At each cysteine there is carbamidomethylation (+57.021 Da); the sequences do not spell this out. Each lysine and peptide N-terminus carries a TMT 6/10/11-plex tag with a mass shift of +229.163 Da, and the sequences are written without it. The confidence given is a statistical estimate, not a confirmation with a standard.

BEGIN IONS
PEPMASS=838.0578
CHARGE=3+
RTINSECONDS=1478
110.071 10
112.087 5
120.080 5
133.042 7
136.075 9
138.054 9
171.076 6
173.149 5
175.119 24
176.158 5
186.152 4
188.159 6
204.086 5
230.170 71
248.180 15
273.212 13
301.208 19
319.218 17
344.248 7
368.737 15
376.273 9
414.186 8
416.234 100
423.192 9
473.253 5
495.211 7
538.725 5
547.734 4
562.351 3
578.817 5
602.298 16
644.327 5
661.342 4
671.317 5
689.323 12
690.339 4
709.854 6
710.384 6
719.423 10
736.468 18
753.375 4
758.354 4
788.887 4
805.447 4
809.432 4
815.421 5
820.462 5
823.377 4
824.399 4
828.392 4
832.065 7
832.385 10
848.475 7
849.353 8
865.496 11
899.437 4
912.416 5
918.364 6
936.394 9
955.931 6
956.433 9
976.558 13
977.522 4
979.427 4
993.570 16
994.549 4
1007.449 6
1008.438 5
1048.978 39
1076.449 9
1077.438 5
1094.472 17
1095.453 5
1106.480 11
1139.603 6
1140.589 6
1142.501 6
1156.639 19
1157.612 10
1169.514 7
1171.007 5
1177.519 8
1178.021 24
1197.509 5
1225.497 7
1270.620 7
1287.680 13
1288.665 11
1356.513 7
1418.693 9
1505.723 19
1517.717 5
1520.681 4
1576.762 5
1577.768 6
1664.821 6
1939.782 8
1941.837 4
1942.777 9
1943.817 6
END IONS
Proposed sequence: ADGESCSASMMYQEGKFR [very high]
Mods: only the fixed ones
Elemental formula: C99[13C]8H168N26[15N]2O35S3
Precursor mass error: -3.3 ppm
Protein's organism: Homo sapiens
Observed mass: 2511.152 Da
Peak assignments: 112.087 immonium R-17, 120.080 immonium F, 133.042 immonium C(cam), 136.075 immonium Y, 175.119 y1, 230.170 cleaved tag, 273.212 a1, 301.208 b1, 368.737 y4^2+, 416.234 b2, 473.253 b3, 562.351 int(GKF), 578.817 y7^2+, 602.298 b4, 644.327 y8^2+, 671.317 b5-18, 689.323 b5, 709.854 y9^2+, 736.468 y4, 753.375 y10^2+, 788.887 y11^2+, 832.065 prec-18^3+, 832.385 prec-17^3+, 848.475 y5-17, 849.353 b6, 865.496 y5, 912.416 y13^2+, 918.364 b7-18, 936.394 b7, 955.931 y14^2+, 956.433 y14^2+ isotope, 976.558 y6-17, 979.427 a8, 993.570 y6, 1007.449 b8, 1048.978 y16^2+, 1076.449 b9-18, 1094.472 b9, 1106.480 y17^2+, 1139.603 y7-17, 1156.639 y7, 1169.514 b17^2+, 1197.509 a10, 1225.497 b10, 1287.680 y8, 1418.693 y9, 1505.723 y10, 1576.762 y11, 1577.768 y11 isotope

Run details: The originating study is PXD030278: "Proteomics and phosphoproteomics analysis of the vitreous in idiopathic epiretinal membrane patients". Sample: Homo sapiens. Recorded for this sample: material: vitreous humor. Digestion enzyme: trypsin. MS2 spectra: HCD, acquired on Orbitrap Exploris 480.